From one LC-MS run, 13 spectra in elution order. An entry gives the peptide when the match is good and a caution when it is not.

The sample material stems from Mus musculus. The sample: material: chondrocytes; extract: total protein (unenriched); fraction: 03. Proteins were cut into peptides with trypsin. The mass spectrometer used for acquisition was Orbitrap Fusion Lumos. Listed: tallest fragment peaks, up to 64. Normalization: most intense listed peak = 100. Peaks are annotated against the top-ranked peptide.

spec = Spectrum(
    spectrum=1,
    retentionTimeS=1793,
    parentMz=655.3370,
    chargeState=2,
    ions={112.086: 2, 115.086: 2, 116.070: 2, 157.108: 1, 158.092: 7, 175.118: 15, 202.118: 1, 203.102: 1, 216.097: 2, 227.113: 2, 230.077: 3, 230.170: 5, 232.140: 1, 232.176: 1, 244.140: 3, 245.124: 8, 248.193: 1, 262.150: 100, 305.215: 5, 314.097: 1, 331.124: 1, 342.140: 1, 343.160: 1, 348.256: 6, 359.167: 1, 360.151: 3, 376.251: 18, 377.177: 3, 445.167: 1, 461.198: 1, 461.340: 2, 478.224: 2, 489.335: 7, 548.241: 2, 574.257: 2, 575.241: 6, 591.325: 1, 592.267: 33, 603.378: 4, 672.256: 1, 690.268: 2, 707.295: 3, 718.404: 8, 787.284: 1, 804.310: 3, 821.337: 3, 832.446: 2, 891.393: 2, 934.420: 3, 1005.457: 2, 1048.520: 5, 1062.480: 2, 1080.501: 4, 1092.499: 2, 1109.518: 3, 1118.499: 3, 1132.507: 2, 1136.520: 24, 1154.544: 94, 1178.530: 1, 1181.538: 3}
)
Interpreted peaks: 175.118 y1, 262.150 y2, 377.177 y3, 478.224 y4, 592.267 y5, 707.295 y6, 821.337 y7, 934.420 y8, 376.251 b1, 489.335 b2, 603.378 b3, 718.404 b4, 832.446 b5, 1048.520 b7, 157.108 y1-H2O, 158.092 y1-NH3, 244.140 y2-H2O, 245.124 y2-NH3, 359.167 y3-H2O, 360.151 y3-NH3, 461.198 y4-NH3, 574.257 y5-H2O, 575.241 y5-NH3, 690.268 y6-NH3, 804.310 y7-NH3, 348.256 a1, 461.340 a2, 216.097 int(NT), 230.077 int(ND), 331.124 int(DNT), 343.160 int(IND), 445.167 int(NDNT), 112.086 imm(R-NH3), 305.215 intact tag
First choice: (tmtpro)-AINDNTN(deam)SR - 0.99
Modified residues: a TMTpro tag on the N-terminus and deamidation on N7
Elemental formula: C46[13C]7H89N15[15N]2O21
Precursor error: -0.0 ppm
Protein's organism: Mus musculus
Observed mass: 1308.659 Da

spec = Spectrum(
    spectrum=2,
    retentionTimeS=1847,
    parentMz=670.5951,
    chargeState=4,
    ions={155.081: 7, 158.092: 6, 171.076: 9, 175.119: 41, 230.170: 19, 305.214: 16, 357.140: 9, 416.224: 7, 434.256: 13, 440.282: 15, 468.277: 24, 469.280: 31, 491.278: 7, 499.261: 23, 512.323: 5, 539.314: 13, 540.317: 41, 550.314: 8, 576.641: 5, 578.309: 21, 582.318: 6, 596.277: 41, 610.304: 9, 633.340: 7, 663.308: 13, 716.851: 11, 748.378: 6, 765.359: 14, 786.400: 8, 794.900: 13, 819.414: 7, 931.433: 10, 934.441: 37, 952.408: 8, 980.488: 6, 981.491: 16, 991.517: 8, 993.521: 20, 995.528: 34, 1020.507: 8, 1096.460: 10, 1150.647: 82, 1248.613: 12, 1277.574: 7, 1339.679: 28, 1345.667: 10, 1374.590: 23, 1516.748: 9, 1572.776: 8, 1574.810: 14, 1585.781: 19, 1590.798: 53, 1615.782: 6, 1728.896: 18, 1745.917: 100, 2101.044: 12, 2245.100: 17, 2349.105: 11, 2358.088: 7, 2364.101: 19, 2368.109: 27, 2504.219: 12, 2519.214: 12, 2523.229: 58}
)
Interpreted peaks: none made
First choice: no reliable match
Observed mass: 2678.351 Da

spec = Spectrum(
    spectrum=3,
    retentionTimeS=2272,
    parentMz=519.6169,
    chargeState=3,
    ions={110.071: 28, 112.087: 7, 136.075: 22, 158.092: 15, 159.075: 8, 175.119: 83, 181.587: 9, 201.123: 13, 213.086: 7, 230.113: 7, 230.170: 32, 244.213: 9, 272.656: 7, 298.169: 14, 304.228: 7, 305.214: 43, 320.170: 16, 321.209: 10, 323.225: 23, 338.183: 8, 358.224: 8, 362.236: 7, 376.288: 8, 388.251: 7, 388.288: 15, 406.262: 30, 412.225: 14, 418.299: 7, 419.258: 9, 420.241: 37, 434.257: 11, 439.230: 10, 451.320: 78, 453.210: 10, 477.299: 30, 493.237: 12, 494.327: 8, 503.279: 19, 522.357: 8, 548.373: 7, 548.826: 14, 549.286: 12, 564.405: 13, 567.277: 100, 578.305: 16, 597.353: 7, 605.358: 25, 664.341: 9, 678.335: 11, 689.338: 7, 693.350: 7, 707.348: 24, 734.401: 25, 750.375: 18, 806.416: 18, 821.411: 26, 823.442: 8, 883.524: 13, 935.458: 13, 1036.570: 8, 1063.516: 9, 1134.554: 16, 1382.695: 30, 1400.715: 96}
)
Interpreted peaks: none made
First choice: not identified
Observed mass: 1555.829 Da

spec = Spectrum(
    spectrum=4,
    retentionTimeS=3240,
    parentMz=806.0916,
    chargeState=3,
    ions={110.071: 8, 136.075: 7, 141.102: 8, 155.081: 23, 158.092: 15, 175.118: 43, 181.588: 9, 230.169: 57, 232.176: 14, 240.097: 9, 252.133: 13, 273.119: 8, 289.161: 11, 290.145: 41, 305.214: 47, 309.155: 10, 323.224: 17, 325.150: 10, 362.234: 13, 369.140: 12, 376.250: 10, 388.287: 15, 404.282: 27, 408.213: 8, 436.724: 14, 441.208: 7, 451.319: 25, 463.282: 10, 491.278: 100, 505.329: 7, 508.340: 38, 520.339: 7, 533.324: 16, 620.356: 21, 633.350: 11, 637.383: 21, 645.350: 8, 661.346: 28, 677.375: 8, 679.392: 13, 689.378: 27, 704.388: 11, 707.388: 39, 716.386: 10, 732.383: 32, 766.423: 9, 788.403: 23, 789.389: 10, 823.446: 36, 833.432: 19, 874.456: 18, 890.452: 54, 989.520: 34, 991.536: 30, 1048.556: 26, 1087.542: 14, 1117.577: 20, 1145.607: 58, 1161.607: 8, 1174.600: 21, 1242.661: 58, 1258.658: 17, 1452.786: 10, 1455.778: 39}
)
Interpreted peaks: 451.319 y1, 508.340 y2, 637.383 y3, 766.423 y4, 823.446 y5, 991.536 y7, 1048.556 y8, 1145.607 y9, 1242.661 y10, 362.234 b1, 491.278 b2, 661.346 b4, 732.383 b5, 833.432 b6, 890.452 b7, 989.520 b8, 1117.577 b9, 1174.600 b10, 620.356 y3-NH3, 463.282 a2, 633.350 a4, 704.388 a5, 155.081 int(GP), 252.133 int(GPP), 309.155 int(GPPG), 305.214 intact tag
First choice: (tmtpro)-GEP(ox)GATGVQGPPGPAGEEGK(tmtpro) - 0.70; else other - 0.30
Observed mass: 2415.253 Da

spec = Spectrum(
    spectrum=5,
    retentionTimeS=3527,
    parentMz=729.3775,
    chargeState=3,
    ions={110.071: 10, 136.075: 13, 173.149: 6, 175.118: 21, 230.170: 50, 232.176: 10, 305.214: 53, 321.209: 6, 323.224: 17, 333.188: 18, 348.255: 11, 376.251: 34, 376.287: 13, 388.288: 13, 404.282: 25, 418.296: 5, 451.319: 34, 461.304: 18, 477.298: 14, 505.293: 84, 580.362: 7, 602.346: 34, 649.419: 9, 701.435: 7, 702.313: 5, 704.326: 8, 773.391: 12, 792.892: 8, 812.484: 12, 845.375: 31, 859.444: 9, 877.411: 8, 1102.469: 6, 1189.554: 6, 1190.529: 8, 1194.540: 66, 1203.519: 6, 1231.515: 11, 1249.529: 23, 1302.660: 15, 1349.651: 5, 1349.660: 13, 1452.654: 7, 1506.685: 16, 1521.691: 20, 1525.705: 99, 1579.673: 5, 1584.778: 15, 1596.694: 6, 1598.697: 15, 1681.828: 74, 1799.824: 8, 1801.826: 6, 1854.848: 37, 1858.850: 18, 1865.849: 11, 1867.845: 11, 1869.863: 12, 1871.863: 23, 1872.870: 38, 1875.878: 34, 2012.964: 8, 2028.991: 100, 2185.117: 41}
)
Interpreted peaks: 451.319 y1, 859.444 y4, 1189.554 y8, 792.892 y12²⁺, 1681.828 y13, 376.251 b1, 505.293 b2, 602.346 b3, 812.484 b5, 1584.778 b13, 348.255 a1, 477.298 a2, 305.214 intact tag
First choice: (tmtpro)-AEPPLNASAGDQEEK(tmtpro) and a sodium ion in place of a proton (+21.982 Da), position not fixed by the fragments - 0.90
Protein's organism: Mus musculus
Observed mass: 2185.111 Da

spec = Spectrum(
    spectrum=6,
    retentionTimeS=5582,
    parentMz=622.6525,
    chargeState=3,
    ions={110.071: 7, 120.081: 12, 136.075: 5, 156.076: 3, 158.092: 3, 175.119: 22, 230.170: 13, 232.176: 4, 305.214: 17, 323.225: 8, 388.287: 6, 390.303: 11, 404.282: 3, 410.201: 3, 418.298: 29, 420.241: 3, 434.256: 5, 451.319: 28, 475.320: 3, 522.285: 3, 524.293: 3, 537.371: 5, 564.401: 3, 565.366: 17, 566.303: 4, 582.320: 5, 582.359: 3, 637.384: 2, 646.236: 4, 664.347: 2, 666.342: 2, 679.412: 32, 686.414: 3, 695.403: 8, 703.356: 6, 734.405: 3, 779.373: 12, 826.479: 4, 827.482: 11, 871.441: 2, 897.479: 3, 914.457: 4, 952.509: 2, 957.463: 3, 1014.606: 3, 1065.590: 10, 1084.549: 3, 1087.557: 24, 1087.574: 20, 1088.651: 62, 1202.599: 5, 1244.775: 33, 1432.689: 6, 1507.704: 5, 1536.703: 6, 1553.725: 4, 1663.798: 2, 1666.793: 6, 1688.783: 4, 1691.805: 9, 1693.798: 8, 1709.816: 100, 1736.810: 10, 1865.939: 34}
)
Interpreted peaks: 175.119 y1, 952.509 y8, 1065.590 y9, 1202.599 y10, 1432.689 y12, 434.256 b1, 664.347 b3, 158.092 y1-NH3, 524.293 y9-H2O²⁺, 1865.939 precursor, 120.081 imm(F), 305.214 intact tag
First choice: (tmtpro)-ETEDITFSTLVER with a sodium ion in place of a proton (+21.982 Da); the site is not settled - 0.40; else other - 0.60
Observed mass: 1864.936 Da

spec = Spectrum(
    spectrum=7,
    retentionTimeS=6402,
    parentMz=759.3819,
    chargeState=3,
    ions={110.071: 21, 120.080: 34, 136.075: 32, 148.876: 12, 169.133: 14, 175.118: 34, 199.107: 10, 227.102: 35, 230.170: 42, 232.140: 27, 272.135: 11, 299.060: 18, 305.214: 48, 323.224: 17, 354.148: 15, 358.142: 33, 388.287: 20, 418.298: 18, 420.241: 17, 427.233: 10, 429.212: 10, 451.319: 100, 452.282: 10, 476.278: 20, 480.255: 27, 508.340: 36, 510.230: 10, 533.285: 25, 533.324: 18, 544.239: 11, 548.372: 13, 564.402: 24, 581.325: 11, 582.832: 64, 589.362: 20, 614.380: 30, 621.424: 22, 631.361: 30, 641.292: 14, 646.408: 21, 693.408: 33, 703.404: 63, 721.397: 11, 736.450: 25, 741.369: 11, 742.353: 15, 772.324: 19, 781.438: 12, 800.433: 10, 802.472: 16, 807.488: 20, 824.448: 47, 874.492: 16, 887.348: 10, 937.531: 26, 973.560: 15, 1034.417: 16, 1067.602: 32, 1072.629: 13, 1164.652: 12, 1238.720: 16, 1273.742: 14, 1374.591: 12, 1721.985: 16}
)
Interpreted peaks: 175.118 y1, 232.140 y2, 510.230 y4, 772.324 y6, 887.348 y7, 1034.417 y8, 1374.591 y12, 476.278 b2, 589.362 b3, 703.404 b4, 802.472 b5, 120.080 imm(F), 136.075 imm(Y), 305.214 intact tag
First choice: (tmtpro)-NGINVVSGPVFDFDYDGR via the M+1 peak - 0.99
Modified residues: a TMTpro tag on the N-terminus
Elemental formula: C96[13C]7H152N24[15N]2O32
Protein's organism: Mus musculus
Observed mass: 2275.124 Da (M+1 peak)

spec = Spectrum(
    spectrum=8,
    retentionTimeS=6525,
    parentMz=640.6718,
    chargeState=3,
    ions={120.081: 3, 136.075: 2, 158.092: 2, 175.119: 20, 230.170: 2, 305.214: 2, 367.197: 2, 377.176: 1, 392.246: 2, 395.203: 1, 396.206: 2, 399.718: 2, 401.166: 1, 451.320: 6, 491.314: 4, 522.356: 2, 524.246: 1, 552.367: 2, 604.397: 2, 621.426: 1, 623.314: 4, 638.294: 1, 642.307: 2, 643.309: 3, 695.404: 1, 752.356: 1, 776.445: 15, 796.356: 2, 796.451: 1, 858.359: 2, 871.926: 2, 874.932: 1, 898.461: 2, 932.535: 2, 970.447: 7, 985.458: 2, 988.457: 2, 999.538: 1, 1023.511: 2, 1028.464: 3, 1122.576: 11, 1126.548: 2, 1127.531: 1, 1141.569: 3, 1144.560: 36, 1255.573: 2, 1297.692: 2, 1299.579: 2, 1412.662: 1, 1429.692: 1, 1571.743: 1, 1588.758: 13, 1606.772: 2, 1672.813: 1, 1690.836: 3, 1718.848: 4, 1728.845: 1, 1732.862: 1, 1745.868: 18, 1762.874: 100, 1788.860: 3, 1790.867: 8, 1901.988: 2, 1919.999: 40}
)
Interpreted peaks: 175.119 y1, 377.176 y3, 524.246 y4, 623.314 y5, 1144.560 y10, 1429.692 y13, 392.246 b1, 491.314 b2, 604.397 b3, 776.445 b5, 932.535 b7, 1297.692 b10, 158.092 y1-NH3, 858.359 y7-NH3, 1028.464 y9-NH3, 1126.548 y10-H2O, 1127.531 y10-NH3, 1299.579 y12-NH3, 1412.662 y13-NH3, 1919.999 precursor, 120.081 imm(F), 305.214 intact tag
First choice: (tmtpro)-SVLGDVGITEVFSDR + a sodium ion in place of a proton (+21.982 Da) (site open) - 0.90
Protein's organism: Bos taurus
Observed mass: 1918.994 Da

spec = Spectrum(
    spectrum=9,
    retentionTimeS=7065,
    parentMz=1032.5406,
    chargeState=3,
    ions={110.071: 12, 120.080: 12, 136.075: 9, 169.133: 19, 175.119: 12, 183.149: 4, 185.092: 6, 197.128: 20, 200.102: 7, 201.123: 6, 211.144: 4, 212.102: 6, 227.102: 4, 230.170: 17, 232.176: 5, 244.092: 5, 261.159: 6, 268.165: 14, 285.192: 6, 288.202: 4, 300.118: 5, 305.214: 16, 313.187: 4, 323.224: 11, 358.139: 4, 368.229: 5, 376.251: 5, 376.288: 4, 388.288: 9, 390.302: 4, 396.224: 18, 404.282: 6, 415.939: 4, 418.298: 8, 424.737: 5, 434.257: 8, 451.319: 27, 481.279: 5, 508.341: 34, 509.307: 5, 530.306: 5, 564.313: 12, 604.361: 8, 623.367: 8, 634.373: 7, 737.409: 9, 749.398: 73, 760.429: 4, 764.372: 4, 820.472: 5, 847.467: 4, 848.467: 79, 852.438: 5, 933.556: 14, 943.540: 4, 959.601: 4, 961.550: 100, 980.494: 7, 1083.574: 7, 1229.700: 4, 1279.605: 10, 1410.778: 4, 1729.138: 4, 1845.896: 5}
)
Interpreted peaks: 451.319 y1, 508.341 y2, 623.367 y3, 737.409 y4, 852.438 y5, 980.494 y6, 1279.605 y9, 434.257 b1, 634.373 b3, 749.398 b4, 848.467 b5, 961.550 b6, 943.540 b6-H2O, 820.472 a5, 933.556 a6, 169.133 int(PV-CO), 183.149 int(IP-CO), 185.092 int(PS), 197.128 int(PV), 200.102 int(AQ), 201.123 int(SL), 211.144 int(IP), 244.092 int(DQ), 268.165 int(PVA), 300.118 int(PSD), 313.187 int(AQL), 396.224 int(PVAQ), 509.307 int(PVAQL), 305.214 intact tag
First choice: (tmtpro)-ESLDVIPVAQLLSM(ox)PSDQDNN(deam)GK(tmtpro) - 0.85; else (tmtpro)-ESLDVIP(ox)VAQLLSMPSDQDNN(deam)GK(tmtpro) - 0.15
Modified residues: a TMTpro tag on the N-terminus, oxidation on M14, deamidation on N21 and a TMTpro tag on K23
Elemental formula: C120[13C]14H221N29[15N]4O47S
Precursor error: +0.3 ppm
Protein's organism: Mus musculus
Observed mass: 3094.600 Da

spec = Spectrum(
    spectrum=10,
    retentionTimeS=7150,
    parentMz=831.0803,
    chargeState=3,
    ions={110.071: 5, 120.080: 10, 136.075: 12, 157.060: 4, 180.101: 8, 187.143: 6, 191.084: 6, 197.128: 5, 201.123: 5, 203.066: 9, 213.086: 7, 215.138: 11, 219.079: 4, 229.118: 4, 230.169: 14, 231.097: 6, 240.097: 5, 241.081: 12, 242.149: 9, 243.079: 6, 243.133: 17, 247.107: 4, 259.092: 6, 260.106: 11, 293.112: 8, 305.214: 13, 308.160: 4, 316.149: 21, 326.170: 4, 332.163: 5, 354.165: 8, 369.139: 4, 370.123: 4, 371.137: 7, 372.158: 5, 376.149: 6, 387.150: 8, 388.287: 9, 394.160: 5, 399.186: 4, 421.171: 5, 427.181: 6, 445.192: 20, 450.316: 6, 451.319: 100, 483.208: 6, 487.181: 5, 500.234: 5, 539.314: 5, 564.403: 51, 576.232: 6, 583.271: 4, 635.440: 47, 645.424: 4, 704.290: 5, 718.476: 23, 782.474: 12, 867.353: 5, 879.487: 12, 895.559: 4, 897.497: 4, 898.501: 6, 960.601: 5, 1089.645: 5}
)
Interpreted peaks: 451.319 y1, 564.403 y2, 635.440 y3, 782.474 y4, 895.559 y5, 203.066 b2, 316.149 b3, 445.192 b4, 576.232 b5, 704.290 b6, 867.353 b7, 718.476 y4-CH4SO, 960.601 y6-CH4SO, 1089.645 y7-CH4SO, 427.181 b4-H2O, 187.143 int(TL-CO), 191.084 int(M(ox)A-CO), 197.128 int(TL-H2O), 201.123 int(DL-CO), 213.086 int(ET-H2O), 215.138 int(TL), 219.079 int(M(ox)A), 229.118 int(DL), 231.097 int(ET), 241.081 int(EE-H2O), 242.149 int(LQ), 243.133 int(LE), 259.092 int(EE), 260.106 int(MQ), 293.112 int(YE), 332.163 int(LM(ox)A), 369.139 int(QEE-H2O), 376.149 int(YET-H2O), 387.150 int(QEE), 394.160 int(YET), 421.171 int(QYE), 500.234 int(LQEE), 136.075 imm(Y), 305.214 intact tag
First choice: SDLEMQYETLQEELM(ox)ALK(tmtpro) - 0.99
Modified residues: oxidation on M15 and a TMTpro tag on K18
Elemental formula: C101[13C]7H176N22[15N]2O38S2
Precursor error: -0.1 ppm
Protein's organism: Homo sapiens
Observed mass: 2490.219 Da

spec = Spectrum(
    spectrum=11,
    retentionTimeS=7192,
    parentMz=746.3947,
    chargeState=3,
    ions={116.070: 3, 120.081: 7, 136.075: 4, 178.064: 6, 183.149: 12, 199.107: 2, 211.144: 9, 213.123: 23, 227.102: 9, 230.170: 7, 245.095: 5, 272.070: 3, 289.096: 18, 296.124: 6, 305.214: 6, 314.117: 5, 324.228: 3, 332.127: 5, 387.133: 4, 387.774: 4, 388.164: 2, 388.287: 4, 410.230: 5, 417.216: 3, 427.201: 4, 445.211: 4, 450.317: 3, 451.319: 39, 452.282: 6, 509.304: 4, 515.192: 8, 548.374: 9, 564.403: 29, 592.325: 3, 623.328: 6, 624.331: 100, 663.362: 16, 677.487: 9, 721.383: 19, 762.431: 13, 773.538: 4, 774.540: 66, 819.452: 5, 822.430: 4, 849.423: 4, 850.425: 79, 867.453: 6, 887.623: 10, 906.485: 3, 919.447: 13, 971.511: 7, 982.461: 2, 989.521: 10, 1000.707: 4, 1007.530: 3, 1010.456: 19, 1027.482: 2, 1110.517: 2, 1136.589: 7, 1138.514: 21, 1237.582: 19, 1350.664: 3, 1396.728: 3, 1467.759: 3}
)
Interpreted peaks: 116.070 y1, 213.123 y2, 592.325 b3, 663.362 b4, 762.431 b5, 819.452 b6, 906.485 b7, 1007.530 b8, 1396.728 b11, 1467.759 b12, 989.521 b8-H2O, 1136.589 b9-H2O, 120.081 imm(F), 305.214 intact tag
First choice: (tmtpro)-GTEAVGSTFLEAIPM(ox)SLPP - 0.65; else (tmtpro)-GTEAVGSTFLEAIP(ox)MSLPP - 0.25
Protein's organism: Bos taurus
Observed mass: 2236.162 Da

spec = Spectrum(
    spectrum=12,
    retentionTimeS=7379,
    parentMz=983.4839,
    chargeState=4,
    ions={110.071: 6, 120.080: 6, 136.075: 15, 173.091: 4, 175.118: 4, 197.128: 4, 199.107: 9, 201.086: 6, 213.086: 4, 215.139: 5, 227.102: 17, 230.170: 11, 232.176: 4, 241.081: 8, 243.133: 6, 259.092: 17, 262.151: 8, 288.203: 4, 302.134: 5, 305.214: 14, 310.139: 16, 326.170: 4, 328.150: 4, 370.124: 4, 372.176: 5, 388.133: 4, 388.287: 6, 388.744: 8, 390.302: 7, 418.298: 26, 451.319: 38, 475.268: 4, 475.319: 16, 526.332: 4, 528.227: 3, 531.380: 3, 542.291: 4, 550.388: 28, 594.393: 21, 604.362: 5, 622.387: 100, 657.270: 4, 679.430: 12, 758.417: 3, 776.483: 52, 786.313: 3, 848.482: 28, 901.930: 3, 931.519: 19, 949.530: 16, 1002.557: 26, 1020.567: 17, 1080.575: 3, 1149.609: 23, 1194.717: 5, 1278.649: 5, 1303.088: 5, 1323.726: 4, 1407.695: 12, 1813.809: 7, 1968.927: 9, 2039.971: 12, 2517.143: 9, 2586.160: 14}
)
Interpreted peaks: 451.319 y1, 550.388 y2, 679.430 y3, 776.483 y4, 388.744 y4²⁺, 1968.927 y15, 2039.971 y16, 418.298 b1, 475.319 b2, 622.387 b3, 848.482 b5, 949.530 b6, 1020.567 b7, 1149.609 b8, 1278.649 b9, 1407.695 b10, 2517.143 b20, 931.519 b6-H2O, 1002.557 b7-H2O, 2586.160 b21-H2O, 390.302 a1, 594.393 a3, 173.091 int(TA), 199.107 int(TP), 201.086 int(AE), 215.139 int(EL-CO), 227.102 int(PE), 241.081 int(EE-H2O), 243.133 int(EL), 259.092 int(EE), 302.134 int(ETA), 310.139 int(PET-H2O), 326.170 int(PEV), 328.150 int(PET), 370.124 int(EEE-H2O), 372.176 int(EEL), 388.133 int(EEE), 528.227 int(PETAE), 657.270 int(PETAEE), 120.080 imm(F), 136.075 imm(Y), 305.214 intact tag
First choice: (tmtpro)-IGFPETAEEELEEIASENSDSIYSSTPEVK(tmtpro) + a sodium ion in place of a proton (+21.982 Da) (site open) - 0.90
Protein's organism: Mus musculus
Observed mass: 3929.906 Da

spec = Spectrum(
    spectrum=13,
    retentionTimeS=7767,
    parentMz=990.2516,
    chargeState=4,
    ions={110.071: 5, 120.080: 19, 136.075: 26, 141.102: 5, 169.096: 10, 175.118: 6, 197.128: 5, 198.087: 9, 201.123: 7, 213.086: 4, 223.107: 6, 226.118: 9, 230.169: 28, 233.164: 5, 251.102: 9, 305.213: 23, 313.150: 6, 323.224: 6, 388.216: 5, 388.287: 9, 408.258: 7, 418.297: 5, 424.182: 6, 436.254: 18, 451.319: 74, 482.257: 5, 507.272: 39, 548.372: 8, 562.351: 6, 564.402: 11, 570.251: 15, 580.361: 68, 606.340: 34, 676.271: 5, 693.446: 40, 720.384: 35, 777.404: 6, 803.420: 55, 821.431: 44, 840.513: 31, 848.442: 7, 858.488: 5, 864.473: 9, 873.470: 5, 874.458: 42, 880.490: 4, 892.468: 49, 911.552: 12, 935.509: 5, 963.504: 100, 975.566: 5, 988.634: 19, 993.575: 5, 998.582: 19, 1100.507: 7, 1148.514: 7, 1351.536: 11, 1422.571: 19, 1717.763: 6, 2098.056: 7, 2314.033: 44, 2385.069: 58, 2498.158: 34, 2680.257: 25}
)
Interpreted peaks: 451.319 y1, 580.361 y2, 693.446 y3, 840.513 y4, 911.552 y5, 998.582 y6, 880.490 y13²⁺, 2098.056 y17, 507.272 b2, 606.340 b3, 720.384 b4, 821.431 b5, 892.468 b6, 963.504 b7, 2314.033 b21, 2385.069 b22, 2498.158 b23, 562.351 y2-H2O, 803.420 b5-H2O, 874.458 b6-H2O, 2680.257 b25-H2O, 864.473 a6, 935.509 a7, 141.102 int(AP-CO), 169.096 int(AP), 201.123 int(LS), 223.107 int(SY-CO), 226.118 int(PAG), 251.102 int(SY), 313.150 int(PAGS), 570.251 int(PAGSEQ), 120.080 imm(F), 136.075 imm(Y), 305.213 intact tag
First choice: (tmtpro)-SDVNTAAPAGSEQLSQGGSDDALLSYVSAFIEK(tmtpro) and a sodium ion in place of a proton (+21.982 Da), position not fixed by the fragments - 0.90
Protein's organism: Mus musculus
Observed mass: 3956.977 Da